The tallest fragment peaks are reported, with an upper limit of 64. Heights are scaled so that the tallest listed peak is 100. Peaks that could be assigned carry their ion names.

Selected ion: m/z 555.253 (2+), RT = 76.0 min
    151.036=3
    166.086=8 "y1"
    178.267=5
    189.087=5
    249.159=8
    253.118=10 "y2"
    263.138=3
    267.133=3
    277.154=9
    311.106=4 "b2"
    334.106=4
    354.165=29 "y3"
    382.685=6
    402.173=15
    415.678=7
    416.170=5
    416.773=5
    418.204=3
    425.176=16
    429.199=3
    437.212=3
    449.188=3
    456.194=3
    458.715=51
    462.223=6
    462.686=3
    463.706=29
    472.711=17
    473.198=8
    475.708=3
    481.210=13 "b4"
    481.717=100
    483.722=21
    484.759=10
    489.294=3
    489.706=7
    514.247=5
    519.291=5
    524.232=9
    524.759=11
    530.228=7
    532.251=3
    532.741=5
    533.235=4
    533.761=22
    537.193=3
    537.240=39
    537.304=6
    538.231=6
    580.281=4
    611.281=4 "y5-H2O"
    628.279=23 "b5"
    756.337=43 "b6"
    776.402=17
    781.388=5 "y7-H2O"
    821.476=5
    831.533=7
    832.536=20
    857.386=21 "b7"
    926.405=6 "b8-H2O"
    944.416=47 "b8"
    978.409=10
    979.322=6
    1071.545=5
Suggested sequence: M(ox)YGLFQTSF
Estimated confidence: confident, 99%
Not ruled out: n/a
Theoretical neutral mass: 1108.4899 Da | Matched intensity: 27% | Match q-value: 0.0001 | Protein match: Transmembrane 9 superfamily member 3 (TM9SF3, Q9HD45) | Order not shown by the fragments: M1-Y2, G3-L4

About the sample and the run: The sample is from Homo sapiens. Recorded for this sample: extract: HLA ligand immunoaffinity purification; method: Orbitrap Fusion Lumos DDA. Enzyme: none (no digestion step). Peptides were fragmented with CID.